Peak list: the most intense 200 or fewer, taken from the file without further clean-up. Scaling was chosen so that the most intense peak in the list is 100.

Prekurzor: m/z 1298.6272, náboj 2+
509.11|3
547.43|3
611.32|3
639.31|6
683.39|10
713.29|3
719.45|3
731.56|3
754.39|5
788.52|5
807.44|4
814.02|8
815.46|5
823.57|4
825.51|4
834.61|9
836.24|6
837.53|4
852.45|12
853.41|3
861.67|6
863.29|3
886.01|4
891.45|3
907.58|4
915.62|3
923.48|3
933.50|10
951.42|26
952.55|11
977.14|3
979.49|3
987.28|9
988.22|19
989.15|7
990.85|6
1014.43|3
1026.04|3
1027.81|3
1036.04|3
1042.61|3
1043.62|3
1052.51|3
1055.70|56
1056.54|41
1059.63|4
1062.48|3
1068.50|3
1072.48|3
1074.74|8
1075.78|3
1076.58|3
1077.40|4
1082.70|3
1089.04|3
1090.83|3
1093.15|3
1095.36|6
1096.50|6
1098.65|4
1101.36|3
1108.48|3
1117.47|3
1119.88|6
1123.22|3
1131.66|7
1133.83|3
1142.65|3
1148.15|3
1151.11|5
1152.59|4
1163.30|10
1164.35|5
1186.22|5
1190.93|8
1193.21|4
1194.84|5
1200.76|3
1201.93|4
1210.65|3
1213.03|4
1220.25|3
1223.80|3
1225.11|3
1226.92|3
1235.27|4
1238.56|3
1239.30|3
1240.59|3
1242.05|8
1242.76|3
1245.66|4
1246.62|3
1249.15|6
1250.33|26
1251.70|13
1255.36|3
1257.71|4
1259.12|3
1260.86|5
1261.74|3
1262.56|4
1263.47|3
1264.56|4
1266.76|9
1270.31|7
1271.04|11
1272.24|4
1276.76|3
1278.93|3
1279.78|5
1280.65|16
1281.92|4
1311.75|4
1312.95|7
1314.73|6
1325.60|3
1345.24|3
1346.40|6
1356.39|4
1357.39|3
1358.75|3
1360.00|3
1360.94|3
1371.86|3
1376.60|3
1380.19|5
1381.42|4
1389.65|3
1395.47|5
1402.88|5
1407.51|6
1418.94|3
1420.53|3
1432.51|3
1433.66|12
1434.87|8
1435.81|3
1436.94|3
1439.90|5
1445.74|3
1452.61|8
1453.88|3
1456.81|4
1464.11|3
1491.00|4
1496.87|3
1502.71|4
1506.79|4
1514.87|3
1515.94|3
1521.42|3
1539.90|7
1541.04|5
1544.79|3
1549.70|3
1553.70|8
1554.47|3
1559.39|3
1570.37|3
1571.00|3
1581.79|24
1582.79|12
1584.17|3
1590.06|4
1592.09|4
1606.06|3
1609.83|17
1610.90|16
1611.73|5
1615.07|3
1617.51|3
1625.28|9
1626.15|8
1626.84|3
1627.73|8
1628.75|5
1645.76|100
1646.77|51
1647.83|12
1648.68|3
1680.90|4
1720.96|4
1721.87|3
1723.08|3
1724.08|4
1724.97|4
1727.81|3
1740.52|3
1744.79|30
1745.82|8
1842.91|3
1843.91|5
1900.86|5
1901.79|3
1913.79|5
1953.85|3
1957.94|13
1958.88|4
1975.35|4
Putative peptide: YGYAALGGVVPDGGEM[+15.9949]M[+15.9949]AAAGPAAVLR
Estimated probability: 0.90
Molecular formula: C113H178N30O36S2; Theoretical neutral mass: 2595.2461 Da; Precursor error: -2.4 ppm; Matched intensity: 28%; Bonds covered: 11 of 26; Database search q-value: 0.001; Protein match: Small ribosomal subunit protein bS18c (CHLRE_09g388282v5, A0A2K3DDW6); Position in protein: 162-188; Protein's organism: Chlamydomonas reinhardtii; Measured neutral mass: 2595.240 Da
Assigned peaks:
y17: 1645.76
y17 iso1: 1646.77
y18: 1744.79
b10: 951.42
y21: 1957.94
y15: 1433.66
b9: 852.45
b10 iso1: 952.55
y7: 683.39
b10-H2O: 933.50
b16: 1553.70
y18 iso1: 1745.82
y17-H2O: 1627.73
b6: 639.31
y19: 1843.91
y20: 1900.86
y8: 754.39
b20: 1913.79
y9: 825.51
y9-H2O: 807.44
y21 iso1: 1958.88
y11: 1043.62
a6: 611.32
a10: 923.48
b9 iso1: 853.41
y20 iso1: 1901.79
y14: 1376.60
y18-NH3: 1727.81

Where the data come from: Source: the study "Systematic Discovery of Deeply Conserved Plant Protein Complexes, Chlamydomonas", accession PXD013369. Organism(s): Chlamydomonas reinhardtii. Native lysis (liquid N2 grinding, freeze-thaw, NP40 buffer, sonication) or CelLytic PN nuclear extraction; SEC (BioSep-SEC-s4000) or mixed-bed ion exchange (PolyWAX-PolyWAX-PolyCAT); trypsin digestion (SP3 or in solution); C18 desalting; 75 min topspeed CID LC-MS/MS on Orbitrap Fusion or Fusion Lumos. The digestion used trypsin. Fragment masses are of low resolution, good to about 0.5 m/z.